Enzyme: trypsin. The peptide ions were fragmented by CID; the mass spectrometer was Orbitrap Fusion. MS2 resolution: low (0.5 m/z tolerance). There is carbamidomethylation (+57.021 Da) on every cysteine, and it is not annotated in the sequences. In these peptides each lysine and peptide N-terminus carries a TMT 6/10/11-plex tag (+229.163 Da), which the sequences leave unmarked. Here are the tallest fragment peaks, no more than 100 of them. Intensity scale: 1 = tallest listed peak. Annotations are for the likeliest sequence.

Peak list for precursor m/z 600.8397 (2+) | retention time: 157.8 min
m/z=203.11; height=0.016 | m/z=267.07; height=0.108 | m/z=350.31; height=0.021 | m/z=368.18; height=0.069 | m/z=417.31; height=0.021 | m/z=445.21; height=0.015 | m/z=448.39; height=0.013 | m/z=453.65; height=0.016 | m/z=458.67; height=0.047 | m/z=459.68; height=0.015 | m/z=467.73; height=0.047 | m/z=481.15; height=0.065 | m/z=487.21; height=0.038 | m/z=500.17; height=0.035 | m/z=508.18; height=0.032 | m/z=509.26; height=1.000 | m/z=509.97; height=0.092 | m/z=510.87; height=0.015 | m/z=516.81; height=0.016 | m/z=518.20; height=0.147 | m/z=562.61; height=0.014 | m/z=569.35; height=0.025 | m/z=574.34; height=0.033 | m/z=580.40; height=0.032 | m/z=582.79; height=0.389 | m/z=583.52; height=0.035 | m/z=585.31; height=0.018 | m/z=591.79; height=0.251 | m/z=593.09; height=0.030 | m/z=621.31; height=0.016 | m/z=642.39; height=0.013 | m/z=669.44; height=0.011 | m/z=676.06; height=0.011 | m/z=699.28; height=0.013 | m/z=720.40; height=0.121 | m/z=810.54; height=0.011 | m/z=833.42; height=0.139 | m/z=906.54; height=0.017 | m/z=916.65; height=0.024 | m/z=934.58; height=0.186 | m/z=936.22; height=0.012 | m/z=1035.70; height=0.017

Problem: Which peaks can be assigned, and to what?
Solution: {"y2 +TF": 267.07, "y3 +T": 368.18, "y4 +L": 481.15, "y5 +V": 580.40, "b2 +YD": 508.18, "b4 +LV": 720.40, "b5 +L": 833.42, "b6 +T": 934.58, "b6-H2O": 916.65, "parent-H2O++": 591.79}

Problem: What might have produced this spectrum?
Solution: YDLVLTTF
How sure: firm, 99%

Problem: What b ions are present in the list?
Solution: b2, b4, b5 and b6.

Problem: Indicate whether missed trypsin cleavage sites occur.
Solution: None.